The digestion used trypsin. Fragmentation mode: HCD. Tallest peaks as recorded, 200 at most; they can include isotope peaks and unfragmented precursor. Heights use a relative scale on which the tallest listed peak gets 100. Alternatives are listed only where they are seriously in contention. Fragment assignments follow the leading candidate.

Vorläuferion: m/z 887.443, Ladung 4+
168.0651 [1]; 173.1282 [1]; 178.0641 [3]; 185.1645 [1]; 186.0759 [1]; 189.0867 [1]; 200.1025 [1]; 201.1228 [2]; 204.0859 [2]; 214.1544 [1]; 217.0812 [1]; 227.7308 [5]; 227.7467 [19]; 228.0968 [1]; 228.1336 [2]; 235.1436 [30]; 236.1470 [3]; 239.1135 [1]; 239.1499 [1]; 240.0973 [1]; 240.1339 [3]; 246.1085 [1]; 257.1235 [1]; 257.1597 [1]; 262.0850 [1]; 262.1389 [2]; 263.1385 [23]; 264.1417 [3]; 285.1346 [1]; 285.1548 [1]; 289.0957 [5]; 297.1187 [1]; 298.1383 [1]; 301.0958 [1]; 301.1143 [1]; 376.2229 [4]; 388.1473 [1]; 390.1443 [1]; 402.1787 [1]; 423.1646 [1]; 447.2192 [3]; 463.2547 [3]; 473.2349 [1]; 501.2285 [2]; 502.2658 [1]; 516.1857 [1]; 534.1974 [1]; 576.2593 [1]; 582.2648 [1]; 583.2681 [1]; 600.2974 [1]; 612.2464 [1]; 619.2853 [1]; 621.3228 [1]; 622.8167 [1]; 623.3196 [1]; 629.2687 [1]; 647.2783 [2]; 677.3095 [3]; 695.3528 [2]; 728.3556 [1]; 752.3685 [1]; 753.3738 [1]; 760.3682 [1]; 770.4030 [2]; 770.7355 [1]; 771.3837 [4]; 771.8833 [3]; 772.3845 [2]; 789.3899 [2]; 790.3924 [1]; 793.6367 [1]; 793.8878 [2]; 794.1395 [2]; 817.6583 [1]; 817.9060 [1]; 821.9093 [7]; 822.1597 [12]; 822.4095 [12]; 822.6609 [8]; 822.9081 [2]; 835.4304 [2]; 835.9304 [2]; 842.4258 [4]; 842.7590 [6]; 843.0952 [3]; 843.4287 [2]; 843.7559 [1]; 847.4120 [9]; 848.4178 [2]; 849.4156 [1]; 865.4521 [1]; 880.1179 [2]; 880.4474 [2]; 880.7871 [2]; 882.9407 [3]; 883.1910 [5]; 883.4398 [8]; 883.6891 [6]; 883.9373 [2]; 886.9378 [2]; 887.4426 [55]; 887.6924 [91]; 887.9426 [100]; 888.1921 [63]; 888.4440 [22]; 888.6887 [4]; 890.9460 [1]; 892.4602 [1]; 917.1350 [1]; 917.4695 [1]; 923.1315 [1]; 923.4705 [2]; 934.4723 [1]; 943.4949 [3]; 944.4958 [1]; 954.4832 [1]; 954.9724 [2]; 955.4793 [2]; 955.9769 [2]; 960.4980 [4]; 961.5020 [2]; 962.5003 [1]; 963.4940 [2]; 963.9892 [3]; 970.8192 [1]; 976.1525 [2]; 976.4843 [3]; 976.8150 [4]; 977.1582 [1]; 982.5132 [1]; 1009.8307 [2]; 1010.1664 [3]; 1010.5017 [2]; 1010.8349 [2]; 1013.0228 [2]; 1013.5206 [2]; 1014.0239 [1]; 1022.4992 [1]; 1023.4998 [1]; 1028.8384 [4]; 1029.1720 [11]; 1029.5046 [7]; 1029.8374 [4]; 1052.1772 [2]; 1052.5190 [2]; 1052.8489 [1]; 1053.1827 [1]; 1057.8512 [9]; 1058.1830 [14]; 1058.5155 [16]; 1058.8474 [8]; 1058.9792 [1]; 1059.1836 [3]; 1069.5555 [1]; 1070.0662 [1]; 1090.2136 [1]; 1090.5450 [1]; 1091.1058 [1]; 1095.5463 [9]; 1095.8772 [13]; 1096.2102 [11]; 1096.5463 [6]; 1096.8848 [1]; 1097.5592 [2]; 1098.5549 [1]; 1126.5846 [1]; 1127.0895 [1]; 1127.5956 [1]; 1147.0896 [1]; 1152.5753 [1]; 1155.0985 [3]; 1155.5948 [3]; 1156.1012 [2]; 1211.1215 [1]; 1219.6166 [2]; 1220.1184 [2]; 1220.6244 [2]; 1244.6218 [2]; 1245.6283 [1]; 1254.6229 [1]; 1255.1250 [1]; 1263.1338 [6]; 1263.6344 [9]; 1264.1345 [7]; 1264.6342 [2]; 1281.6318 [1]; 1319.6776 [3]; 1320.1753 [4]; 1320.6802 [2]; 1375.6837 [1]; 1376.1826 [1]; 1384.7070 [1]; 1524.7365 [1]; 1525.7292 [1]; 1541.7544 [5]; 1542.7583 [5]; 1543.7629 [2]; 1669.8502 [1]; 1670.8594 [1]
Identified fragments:
262.1389,y2 +DK
447.2192,y4 +GQ
576.2593,y5 +E
677.3095,y6 +T
847.4120,y8 +GL
960.4980,y9 +L
1244.6218,y11 +FH
622.8167,y11++
1541.7544,y14 +PAE
771.3837,y14++
1669.8502,y15 +K
835.4304,y15++
963.4940,y17++ +QQ
1013.0228,y18++ +V
1069.5555,y19++ +L
1126.5846,y20++ +N
1155.0985,y21++ +G
770.4030,y21+++
1219.6166,y22++ +E
1263.1338,y23++ +S
842.4258,y23+++
1319.6776,y24++ +I
880.1179,y24+++
976.1525,y26+++ +C[Carbamidomethyl]Q
1009.8307,y27+++ +T
1542.7583,y28++ +G
1028.8384,y28+++
1057.8512,y29+++ +S
793.6367,y29++++
1095.5463,y30+++ +I
821.9093,y30++++
263.1385,b2 +YV
376.2229,b3 +I
463.2547,b4 +S
621.3228,b6 +GT
1022.4992,b9 +C[Carbamidomethyl]QI
1524.7365,y14-NH3
890.9460,y16-NH3++
954.4832,y17-H2O++
954.9724,y17-NH3++
1254.6229,y23-NH3++
502.2658,b5-H2O
235.1436,a2
882.9407,parent-H2O++++
883.1910,parent-NH3++++
887.4426,parent++++
173.1282,int(IS-CO)
189.0867,int(SE-CO)
201.1228,int(IS)
217.0812,int(SE)
228.0968,int(SGT-H2O)
228.1336,int(NL)
246.1085,int(SGT)
257.1235,int(QQ)
257.1597,int(QK)
262.0850,int(TC[Carbamidomethyl])
285.1346,int(FH)
285.1548,int(GNL)
289.0957,int(C[Carbamidomethyl]Q)
298.1383,int(PAE)
301.1143,int(EGN)
388.1473,int(SEGN)
390.1443,int(TC[Carbamidomethyl]Q)
402.1787,int(C[Carbamidomethyl]QI)
582.2648,int(PAEFH)
695.3528,int(PAEFHL)
236.1470,a2 iso1
264.1417,b2 iso1
623.3196,y11++ iso1
770.7355,y21+++ iso1
771.8833,y14++ iso1
772.3845,y14++ iso2
793.8878,y29++++ iso1
794.1395,y29++++ iso2
822.1597,y30++++ iso1
822.4095,y30++++ iso2
822.6609,y30++++ iso3
835.9304,y15++ iso1
842.7590,y23+++ iso1
843.0952,y23+++ iso2
843.4287,y23+++ iso3
848.4178,y8 iso1
849.4156,y8 iso2
880.4474,y24+++ iso1
880.7871,y24+++ iso2
883.4398,parent-NH3++++ iso1
883.6891,parent-NH3++++ iso2
883.9373,parent-NH3++++ iso3
887.6924,parent++++ iso1
887.9426,parent++++ iso2
888.1921,parent++++ iso3
955.4793,y17-NH3++ iso1
955.9769,y17-NH3++ iso2
961.5020,y9 iso1
962.5003,y9 iso2
963.9892,y17++ iso1
976.4843,y26+++ iso1
976.8150,y26+++ iso2
977.1582,y26+++ iso3
1010.1664,y27+++ iso1
1010.5017,y27+++ iso2
1010.8349,y27+++ iso3
1013.5206,y18++ iso1
1014.0239,y18++ iso2
1029.1720,y28+++ iso1
1029.5046,y28+++ iso2
1029.8374,y28+++ iso3
1058.1830,y29+++ iso1
1058.5155,y29+++ iso2
1058.8474,y29+++ iso3
1070.0662,y19++ iso1
1095.8772,y30+++ iso1
1096.2102,y30+++ iso2
1096.5463,y30+++ iso3
1127.0895,y20++ iso1
1127.5956,y20++ iso2
1155.5948,y21++ iso1
1156.1012,y21++ iso2
1220.1184,y22++ iso1
1220.6244,y22++ iso2
1245.6283,y11 iso1
1255.1250,y23-NH3++ iso1
1263.6344,y23++ iso1
1264.1345,y23++ iso2
1264.6342,y23++ iso3
1320.1753,y24++ iso1
1320.6802,y24++ iso2
1525.7292,y14-NH3 iso1
1670.8594,y15 iso1
ID: YVISGTC[Carbamidomethyl]QISEGNLVQQKPAEFHLGLTEGQDK (0.99)
Mods: carbamidomethylation on C7; Explained intensity: 85%; Bond coverage: 22 of 31; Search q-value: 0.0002; Precursor neutral mass: 3545.743 Da; Residues the ladder does not order: Y1-V2, C7-Q8, P19-E21, F22-H23, G25-L26, G29-Q30, D31-K32